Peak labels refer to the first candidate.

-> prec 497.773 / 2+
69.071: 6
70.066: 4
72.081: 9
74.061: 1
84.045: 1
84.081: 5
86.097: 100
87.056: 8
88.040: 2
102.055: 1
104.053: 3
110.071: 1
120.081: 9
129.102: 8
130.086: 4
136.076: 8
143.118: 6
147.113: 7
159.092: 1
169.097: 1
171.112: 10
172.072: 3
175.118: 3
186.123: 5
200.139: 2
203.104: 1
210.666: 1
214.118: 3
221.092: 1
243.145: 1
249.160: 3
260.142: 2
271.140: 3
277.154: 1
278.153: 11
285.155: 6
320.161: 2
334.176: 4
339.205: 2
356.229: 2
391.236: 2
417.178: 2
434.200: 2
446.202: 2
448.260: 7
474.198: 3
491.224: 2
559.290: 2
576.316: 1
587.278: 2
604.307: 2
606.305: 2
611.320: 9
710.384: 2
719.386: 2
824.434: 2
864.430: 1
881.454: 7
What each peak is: 72.081 [V immonium], 84.081 [K-NH3 immonium], 86.097 [L/I immonium], 87.056 [N immonium], 104.053 [M immonium], 129.102 [y1-H2O], 130.086 [y1-NH3], 136.076 [Y immonium], 143.118 [a2], 147.113 [y1], 171.112 [b2], 172.072 [internal GN], 186.123 [internal NV-CO], 214.118 [internal NV], 221.092 [internal YG], 260.142 [y2-H2O], 271.140 [internal GNV], 278.153 [y2], 285.155 [b3], 320.161 [internal VYG], 334.176 [internal YGI], 391.236 [y3], 434.200 [internal GNVY], 448.260 [y4], 576.316 [a6], 587.278 [b6-NH3], 604.307 [b6], 611.320 [y5], 710.384 [y6], 824.434 [y7], 864.430 [y8-NH3], 881.454 [y8]
Best hit: IGNVYGIMK, secure
Chemical formula: C45H75N11O12S
Intensity explained: 81%
Stretches of unproven order: none

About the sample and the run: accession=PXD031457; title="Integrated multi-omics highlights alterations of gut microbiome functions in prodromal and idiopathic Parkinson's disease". Conditions of this sample: organism: human gut metagenome; material: feces. Digestion protease: trypsin. Spectra from Q Exactive HF.